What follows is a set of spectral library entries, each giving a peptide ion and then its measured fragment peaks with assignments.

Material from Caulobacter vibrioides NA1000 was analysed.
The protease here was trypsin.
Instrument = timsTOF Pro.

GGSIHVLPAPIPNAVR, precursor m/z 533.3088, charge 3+
```text
249.64 <2.9>,
278.66 <5.2> [y5++],
284.18 <2.1>,
297.14 <2.1>,
319.20 <3.5>,
324.13 <3.2>,
324.67 <3.6>,
332.21 <3.0>,
345.23 <4.7> [y3],
346.15 <2.3>,
354.21 <2.2>,
360.70 <2.0>,
382.20 <2.8>,
383.09 <2.1>,
384.17 <2.2>,
384.22 <2.1>,
396.64 <2.9>,
416.74 <5.7> [b9++],
419.62 <3.8>,
425.24 <3.8>,
437.25 <2.7> [internal SIHV],
448.27 <2.1>,
451.26 <5.1>,
452.22 <5.5> [b5],
459.27 <11.1> [y4],
465.22 <3.6>,
465.26 <3.5> [b10++],
476.73 <2.7>,
480.67 <2.0>,
501.70 <3.5>,
522.30 <2.6>,
526.29 <3.3>,
539.29 <8.9> [y5-NH3],
550.30 <2.2>,
551.29 <13.7> [b6],
556.32 <100.0> [y5],
566.31 <2.5>,
569.32 <2.2>,
571.17 <2.3>,
577.31 <2.5>,
579.39 <2.0>,
585.27 <2.4>,
592.31 <2.1>,
595.38 <2.3>,
610.33 <2.7>,
620.71 <3.1>,
636.39 <4.1>,
642.43 <2.4>,
664.38 <25.4> [b7],
665.40 <3.6>,
669.40 <6.4> [y6],
670.42 <4.1>,
670.88 <3.3>,
675.33 <2.6>,
690.40 <3.7>,
761.42 <5.8> [b8],
766.46 <15.1> [y7],
775.41 <2.6>,
803.44 <2.1>,
808.27 <2.6>,
815.46 <2.1>,
832.47 <53.0> [b9],
919.35 <3.1>,
935.46 <2.7>
```
Posterior probability: 0.99

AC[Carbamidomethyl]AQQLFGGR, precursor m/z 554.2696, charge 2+
```text
228.13 <26.0>,
247.12 <5.3>,
299.17 <26.5>,
304.11 <4.3>,
305.11 <5.5>,
308.16 <7.4>,
315.59 <5.7>,
347.18 <5.4>,
356.19 <5.6>,
361.13 <4.2>,
367.23 <12.6>,
384.26 <6.6>,
386.20 <5.8>,
409.67 <6.0>,
412.25 <8.5>,
421.71 <9.0>,
431.18 <4.4> [b4],
436.23 <11.2> [y4],
449.70 <4.9>,
454.26 <6.6>,
455.17 <11.5>,
481.24 <4.3>,
506.25 <5.1>,
519.24 <8.9>,
523.29 <6.7>,
524.26 <5.9>,
545.77 <4.4>,
546.76 <4.6>,
547.82 <7.8>,
549.31 <16.9> [y5],
550.25 <5.8>,
556.83 <4.2>,
559.23 <8.2> [b5],
590.22 <4.8>,
600.32 <6.1>,
614.36 <46.3>,
628.23 <6.5>,
645.26 <5.8>,
660.34 <6.4> [y6-NH3],
666.34 <5.5>,
677.37 <27.8> [y6],
677.43 <4.8>,
690.33 <4.2>,
691.39 <16.1>,
701.39 <100.0>,
737.32 <17.4>,
758.38 <4.2>,
791.46 <5.7>,
805.43 <33.0> [y7],
814.47 <38.7>,
833.37 <5.8>,
850.35 <5.7>,
864.35 <7.6>,
866.34 <10.9>,
866.39 <15.2>,
876.46 <35.4> [y8],
883.32 <4.6>,
884.36 <8.7>,
885.52 <28.4>,
980.44 <5.0>,
996.45 <6.4>,
999.55 <8.9>,
1070.53 <7.2>,
1071.55 <8.4>
```
Posterior probability: 0.99

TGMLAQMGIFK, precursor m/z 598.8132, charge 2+
```text
245.09 <4.3>,
246.09 <5.1>,
254.15 <2.2>,
272.10 <2.7> [b3-H2O],
290.11 <22.3> [b3],
290.14 <4.3>,
294.18 <3.7> [y2],
302.15 <3.4>,
314.19 <2.3>,
333.16 <2.9>,
345.21 <2.5>,
354.23 <2.5>,
375.20 <6.5> [a4],
383.15 <2.3>,
395.68 <2.3>,
398.21 <2.9>,
398.23 <2.5>,
401.22 <3.1>,
403.20 <8.0> [b4],
407.27 <5.3> [y3],
413.16 <3.5>,
426.24 <2.4>,
429.25 <2.3>,
444.27 <2.8>,
446.24 <2.5>,
452.15 <2.9>,
463.76 <2.9>,
464.28 <17.3> [y4],
464.31 <2.4>,
465.71 <2.3>,
470.80 <2.5>,
491.27 <3.3>,
501.25 <6.0>,
501.27 <2.7>,
516.76 <2.5>,
519.77 <7.4> [y9++],
520.28 <2.5>,
547.75 <2.2>,
567.25 <2.3>,
576.80 <2.2>,
584.29 <3.3> [b6-H2O],
590.83 <2.2>,
591.72 <2.3>,
595.32 <24.1> [y5],
601.26 <2.3>,
602.29 <4.8> [b6],
620.32 <2.2>,
706.35 <6.0> [y6-NH3],
718.19 <2.4>,
723.38 <31.5> [y6],
723.40 <3.7>,
725.41 <3.3>,
733.34 <2.3> [b7],
776.39 <5.3>,
791.36 <4.7>,
794.42 <100.0> [y7],
833.44 <3.3>,
890.48 <3.5> [y8-NH3],
903.45 <8.1> [b9],
907.50 <62.2> [y8],
1038.54 <5.3> [y9],
1061.57 <2.4>,
1095.57 <9.8> [y10],
1196.62 <11.8> [parent]
```
Posterior probability: 0.99

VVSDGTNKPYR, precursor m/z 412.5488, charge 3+
```text
256.10 <14.3>,
257.09 <14.3>,
298.60 <16.0>,
308.14 <19.6>,
330.67 <11.0> [y5-NH3++],
338.18 <27.3>,
338.18 <14.1> [y2],
346.13 <21.5>,
350.21 <15.4>,
352.54 <20.1>,
363.20 <25.6>,
365.17 <21.8>,
370.18 <32.5>,
385.19 <13.2>,
393.16 <16.0>,
401.17 <13.2>,
407.24 <16.2>,
409.71 <17.6> [y7-NH3++],
414.73 <100.0>,
417.21 <14.6>,
418.20 <16.8>,
418.22 <66.9> [y7++],
420.24 <11.3>,
435.23 <88.1> [y3],
442.18 <16.2>,
442.28 <70.3>,
463.14 <16.8>,
471.24 <21.8>,
481.20 <14.9>,
488.25 <13.0>,
510.74 <27.0> [y9-NH3++],
511.23 <22.9>,
519.25 <83.4> [y9++],
523.25 <11.3>,
531.29 <15.4>,
546.30 <11.3> [y4-NH3],
560.78 <15.4>,
563.33 <74.7> [y4],
563.35 <11.8>,
564.27 <13.8>,
569.28 <22.3>,
573.31 <16.0>,
574.70 <17.4>,
583.31 <21.8>,
586.25 <13.2>,
600.34 <41.3>,
626.29 <12.7>,
627.39 <20.9>,
638.30 <33.6>,
652.31 <15.7>,
652.34 <13.2>,
660.34 <14.3> [y5-NH3],
661.35 <16.5>,
677.38 <54.5> [y5],
725.38 <16.0>,
778.42 <42.4> [y6],
781.43 <19.0>,
800.40 <19.0>,
817.42 <28.4> [y7-H2O],
818.41 <22.3> [y7-NH3],
835.45 <31.4> [y7],
898.40 <14.6>,
942.46 <11.8>,
950.48 <41.0> [y8]
```
Posterior probability: 0.99

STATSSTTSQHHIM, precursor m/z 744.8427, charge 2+
```text
242.11 <3.9> [b3-H2O],
258.10 <7.5>,
268.13 <3.1>,
329.14 <4.1>,
343.16 <8.6> [b4-H2O],
359.16 <3.8>,
385.17 <3.0>,
398.17 <4.0>,
400.19 <6.7>,
401.20 <8.8>,
401.87 <7.9>,
403.17 <3.5>,
431.20 <5.2>,
472.21 <3.1>,
477.72 <3.9> [y8++],
484.72 <3.3>,
507.78 <3.3>,
517.22 <7.8> [b6-H2O],
521.26 <2.9>,
532.89 <4.7>,
534.89 <4.1>,
535.25 <3.9>,
537.26 <17.1> [y4],
540.26 <8.5>,
564.76 <6.7> [y10++],
567.77 <4.5>,
572.66 <3.3>,
574.24 <3.7>,
584.77 <3.7>,
585.26 <5.2>,
590.77 <4.1>,
593.25 <4.6>,
599.78 <4.0>,
606.28 <9.7> [y11-H2O++],
614.78 <3.1>,
616.30 <3.4>,
618.27 <8.0> [b7-H2O],
625.29 <3.5>,
636.29 <3.6> [b7],
642.79 <5.6>,
648.29 <3.3> [y5-NH3],
650.80 <20.7> [y12++],
701.32 <5.6> [y13++],
701.82 <6.3> [y13++ 13C],
704.81 <4.2>,
717.83 <3.0>,
727.82 <9.0>,
729.37 <3.1>,
735.84 <16.5> [parent-H2O++],
737.35 <6.1> [b8],
751.34 <3.5>,
752.35 <9.9> [y6],
853.40 <9.5> [y7],
866.37 <4.5>,
892.43 <5.2>,
954.43 <14.9> [y8],
1041.48 <16.3> [y9],
1048.42 <3.7>,
1128.50 <14.4> [y10],
1229.54 <33.5>,
1229.55 <7.5> [y11],
1301.59 <8.5>,
1488.68 <100.0> [parent],
1490.69 <36.8>
```
Posterior probability: 0.99